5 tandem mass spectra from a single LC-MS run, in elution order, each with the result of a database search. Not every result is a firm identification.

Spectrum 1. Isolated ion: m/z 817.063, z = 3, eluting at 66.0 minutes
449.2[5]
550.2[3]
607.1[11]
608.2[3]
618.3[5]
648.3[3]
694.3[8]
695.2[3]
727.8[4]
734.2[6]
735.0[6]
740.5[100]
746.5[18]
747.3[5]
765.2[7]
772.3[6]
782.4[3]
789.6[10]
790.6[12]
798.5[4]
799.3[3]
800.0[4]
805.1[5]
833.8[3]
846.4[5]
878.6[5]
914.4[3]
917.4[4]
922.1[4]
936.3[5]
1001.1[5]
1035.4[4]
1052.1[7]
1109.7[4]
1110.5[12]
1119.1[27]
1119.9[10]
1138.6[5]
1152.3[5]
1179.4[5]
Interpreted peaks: 449.2 y4, 550.2 y5, 607.1 y6, 694.3 y7, 765.2 y8, 1119.1 y23 2+, 1138.6 b11, 727.8 b15 2+, 922.1 b19 2+, 1001.1 b21 2+, 608.2 y6 isotope, 695.2 y7 isotope
Hits:
- VIPAADLSEQ[Deamidated]ISTAGTEASGTGNMK [favoured, 75%]
- other [outside chance, 25%]

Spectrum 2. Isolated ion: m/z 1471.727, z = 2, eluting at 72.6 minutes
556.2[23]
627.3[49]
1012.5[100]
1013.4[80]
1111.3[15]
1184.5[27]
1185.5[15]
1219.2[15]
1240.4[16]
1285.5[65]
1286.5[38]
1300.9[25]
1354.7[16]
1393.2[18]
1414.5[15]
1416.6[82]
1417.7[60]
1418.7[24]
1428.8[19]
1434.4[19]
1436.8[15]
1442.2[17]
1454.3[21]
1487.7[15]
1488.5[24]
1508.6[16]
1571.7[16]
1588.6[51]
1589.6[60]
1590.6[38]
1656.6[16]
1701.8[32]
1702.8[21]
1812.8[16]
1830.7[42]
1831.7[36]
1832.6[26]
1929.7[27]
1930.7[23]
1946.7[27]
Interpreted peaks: 556.2 y5, 627.3 y6, 1012.5 y10, 1184.5 y12, 1285.5 y13, 1416.6 y14, 1487.7 y15, 1588.6 y16, 1701.8 y17, 1830.7 y18, 1219.2 y23 2+, 1300.9 y24 2+, 1414.5 y26 2+, 1111.3 b9, 1240.4 b10, 1656.6 b14, 1929.7 b17, 1571.7 y16-NH3, 1812.8 y18-H2O, 1508.6 b13-NH3, 1013.4 y10 isotope, 1185.5 y12 isotope, 1286.5 y13 isotope, 1417.7 y14 isotope, 1589.6 y16 isotope, 1702.8 y17 isotope, 1831.7 y18 isotope, 1930.7 b17 isotope
Hits:
- IVEYLQSYDEITAMTGDGVNDAPALKK isolated at M+1 [probable, 90%]
PTMs: none | Intensity explained: 79%

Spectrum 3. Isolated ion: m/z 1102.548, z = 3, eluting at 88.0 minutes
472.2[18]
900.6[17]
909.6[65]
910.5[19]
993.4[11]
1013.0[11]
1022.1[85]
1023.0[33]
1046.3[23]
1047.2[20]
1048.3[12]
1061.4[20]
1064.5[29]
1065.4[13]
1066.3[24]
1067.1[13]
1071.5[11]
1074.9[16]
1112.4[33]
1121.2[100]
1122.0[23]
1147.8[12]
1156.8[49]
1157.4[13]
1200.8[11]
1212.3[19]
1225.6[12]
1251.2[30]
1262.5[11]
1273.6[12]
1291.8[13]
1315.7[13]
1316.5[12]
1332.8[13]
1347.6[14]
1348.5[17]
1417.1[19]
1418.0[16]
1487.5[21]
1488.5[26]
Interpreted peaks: 472.2 y4, 1347.6 y13, 909.6 y19 2+, 1022.1 y21 2+, 1121.2 y23 2+, 1156.8 y24 2+, 993.4 b8, 1262.5 b11, 1487.5 b13, 1417.1 b28 2+, 1013.0 y21-H2O 2+, 1046.3 b9-H2O
Hits:
- LFSYMYSTAPTPQPGTGGTPLAGFGYGLPISR isolated at M+1 [uncertain, 60%]
- other [uncertain, 40%]

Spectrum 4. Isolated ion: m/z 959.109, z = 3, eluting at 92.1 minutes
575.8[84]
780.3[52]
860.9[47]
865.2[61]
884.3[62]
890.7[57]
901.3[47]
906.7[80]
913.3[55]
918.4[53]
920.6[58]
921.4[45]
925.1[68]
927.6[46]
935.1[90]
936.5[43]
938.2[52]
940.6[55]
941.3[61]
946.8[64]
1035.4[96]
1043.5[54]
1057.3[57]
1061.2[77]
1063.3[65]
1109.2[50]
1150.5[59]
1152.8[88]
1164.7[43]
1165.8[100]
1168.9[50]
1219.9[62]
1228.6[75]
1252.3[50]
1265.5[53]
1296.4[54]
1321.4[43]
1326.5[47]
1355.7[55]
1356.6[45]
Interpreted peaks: 936.5 y8, 1035.4 y9, 1296.4 y11, 1252.3 y20 2+, 1265.5 b10, 1228.6 b19 2+, 1321.4 b21 2+
Hits:
- IMKPQDFEYIWQNFVEQ[Deamidated]EEGESK [uncertain, 40%]
- IMKPQDFEYIWQN[Deamidated]FVEQEEGESK [outside chance, 30%]
- other [outside chance, 30%]
Too few site-determining ions to place the modification firmly.

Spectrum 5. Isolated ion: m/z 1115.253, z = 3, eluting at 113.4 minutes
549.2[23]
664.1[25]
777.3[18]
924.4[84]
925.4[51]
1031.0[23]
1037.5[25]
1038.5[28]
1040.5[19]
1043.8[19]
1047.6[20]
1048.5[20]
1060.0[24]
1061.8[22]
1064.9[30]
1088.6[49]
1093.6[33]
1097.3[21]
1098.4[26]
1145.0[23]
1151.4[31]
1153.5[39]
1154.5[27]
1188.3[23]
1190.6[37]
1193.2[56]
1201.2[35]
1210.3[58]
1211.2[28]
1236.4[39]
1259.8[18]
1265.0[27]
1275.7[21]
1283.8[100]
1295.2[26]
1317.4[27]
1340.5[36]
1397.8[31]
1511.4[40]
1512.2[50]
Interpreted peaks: 549.2 y4, 777.3 y6, 924.4 y7, 1037.5 y8, 1047.6 b19 2+, 1097.3 b20 2+, 1153.5 b21 2+, 1210.3 b22 2+, 1283.8 b23 2+, 1340.5 b24 2+, 1397.8 b25 2+, 1511.4 b27 2+, 1038.5 b19-H2O 2+, 1201.2 b22-H2O 2+, 1145.0 b21-H2O 2+ or b21-NH3 2+, 925.4 y7 isotope
Hits:
- VALTGLTVAEYFRDQEGQDVLLFIDNIFR isolated at M+1 [favoured, 75%]
- VALTGLTVAEYFRDQEGQDVLLFIDNIFR[Deamidated] [outside chance, 10%]
- other [outside chance, 15%]

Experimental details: Protease for the digest: trypsin. Tandem mass spectra were obtained by CID. Fragment masses are of low resolution, good to about 0.5 m/z.